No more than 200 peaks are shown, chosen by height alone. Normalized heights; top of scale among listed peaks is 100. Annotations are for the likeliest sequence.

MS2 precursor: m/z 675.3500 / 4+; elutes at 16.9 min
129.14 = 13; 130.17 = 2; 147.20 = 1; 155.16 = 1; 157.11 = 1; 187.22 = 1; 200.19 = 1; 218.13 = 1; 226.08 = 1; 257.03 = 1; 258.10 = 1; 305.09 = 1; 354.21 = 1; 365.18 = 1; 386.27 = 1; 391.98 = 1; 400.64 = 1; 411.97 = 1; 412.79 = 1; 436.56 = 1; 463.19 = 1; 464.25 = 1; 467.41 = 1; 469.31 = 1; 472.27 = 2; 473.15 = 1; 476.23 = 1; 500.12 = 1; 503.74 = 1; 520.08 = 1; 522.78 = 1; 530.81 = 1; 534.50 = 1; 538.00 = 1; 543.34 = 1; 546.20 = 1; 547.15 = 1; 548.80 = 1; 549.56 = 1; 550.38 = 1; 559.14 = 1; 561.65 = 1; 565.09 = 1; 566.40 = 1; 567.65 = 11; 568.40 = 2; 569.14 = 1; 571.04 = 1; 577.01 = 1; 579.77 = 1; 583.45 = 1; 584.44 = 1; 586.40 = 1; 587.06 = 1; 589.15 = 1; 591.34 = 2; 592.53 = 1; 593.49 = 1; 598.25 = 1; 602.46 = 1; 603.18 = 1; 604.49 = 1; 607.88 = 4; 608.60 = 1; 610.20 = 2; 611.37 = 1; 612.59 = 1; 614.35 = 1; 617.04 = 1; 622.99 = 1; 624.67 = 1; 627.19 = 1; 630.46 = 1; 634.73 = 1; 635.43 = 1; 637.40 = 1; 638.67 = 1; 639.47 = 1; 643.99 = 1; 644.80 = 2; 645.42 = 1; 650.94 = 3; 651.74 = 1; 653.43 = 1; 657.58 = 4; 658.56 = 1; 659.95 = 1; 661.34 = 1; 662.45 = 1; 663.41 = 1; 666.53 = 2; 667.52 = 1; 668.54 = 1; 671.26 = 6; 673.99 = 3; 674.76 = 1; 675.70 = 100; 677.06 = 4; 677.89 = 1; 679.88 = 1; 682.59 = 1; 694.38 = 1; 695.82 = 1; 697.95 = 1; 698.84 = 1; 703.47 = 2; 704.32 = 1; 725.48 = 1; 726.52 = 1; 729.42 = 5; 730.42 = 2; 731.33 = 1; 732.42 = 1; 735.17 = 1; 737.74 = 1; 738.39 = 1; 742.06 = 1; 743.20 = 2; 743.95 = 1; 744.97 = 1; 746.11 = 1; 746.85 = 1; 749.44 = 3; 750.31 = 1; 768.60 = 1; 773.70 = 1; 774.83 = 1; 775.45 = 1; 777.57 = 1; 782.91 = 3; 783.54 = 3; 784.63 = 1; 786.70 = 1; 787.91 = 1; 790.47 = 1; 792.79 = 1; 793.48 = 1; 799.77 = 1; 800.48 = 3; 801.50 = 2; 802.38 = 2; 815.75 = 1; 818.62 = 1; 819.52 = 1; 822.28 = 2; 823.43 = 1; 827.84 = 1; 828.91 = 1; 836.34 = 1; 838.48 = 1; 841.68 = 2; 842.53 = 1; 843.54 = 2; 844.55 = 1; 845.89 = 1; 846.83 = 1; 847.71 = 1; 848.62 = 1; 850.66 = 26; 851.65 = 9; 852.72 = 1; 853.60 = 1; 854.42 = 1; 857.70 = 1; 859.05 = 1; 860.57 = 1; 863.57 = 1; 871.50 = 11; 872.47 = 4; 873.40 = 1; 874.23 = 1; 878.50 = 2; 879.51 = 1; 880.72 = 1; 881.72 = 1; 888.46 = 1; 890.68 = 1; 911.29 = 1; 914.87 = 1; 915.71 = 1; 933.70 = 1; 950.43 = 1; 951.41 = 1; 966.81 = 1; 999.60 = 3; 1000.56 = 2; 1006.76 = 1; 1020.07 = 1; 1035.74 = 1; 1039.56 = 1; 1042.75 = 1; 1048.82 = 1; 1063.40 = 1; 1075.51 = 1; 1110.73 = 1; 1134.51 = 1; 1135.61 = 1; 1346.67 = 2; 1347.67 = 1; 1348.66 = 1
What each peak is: 147.20: y1 | 218.13: y2 | 591.34: y7 | 662.45: y8 | 749.44: y9 | 878.50: y10 | 1346.67: y15 | 850.66: y19^2+ | 567.65: y19^3+ | 657.58: y22^3+ | 472.27: b4 | 614.35: b6 | 729.42: b7 | 800.48: b8 | 871.50: b9 | 999.60: b10 | 782.91: b16^2+ | 607.88: b19^3+ | 650.94: b20^3+ | 200.19: y2-18 | 645.42: y8-17 | 841.68: y19-18^2+ | 129.14: a1 or y1-18 | 671.26: parent-18^4+ | 473.15: b4 M+1 | 592.53: y7 M+1 | 663.41: y8 M+1 | 730.42: b7 M+1 | 750.31: y9 M+1 | 801.50: b8 M+1 | 872.47: b9 M+1 | 879.51: y10 M+1 | 1000.56: b10 M+1 | 1347.67: y15 M+1
Putative peptide: RLSDAADAAKPGAKPDAGKESAGASASAK
Probability: 99%
Runners-up: none in contention
Matched intensity: 38%; Backbone bonds with an ion: 14 of 28; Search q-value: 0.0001; Organism: Methylorubrum extorquens; Neutral mass: 2697.371 Da

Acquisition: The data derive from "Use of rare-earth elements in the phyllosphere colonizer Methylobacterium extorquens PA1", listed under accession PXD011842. Sample organism: Methylorubrum extorquens PA1. Sample conditions: strain: PA1; material: bacterial cells; setting: in planta (Arabidopsis thaliana phyllosphere). Protease for the digest: trypsin. MS instrument: Orbitrap Fusion | fragmentation: HCD. Low-resolution MS/MS; allow 0.5 m/z on fragment masses.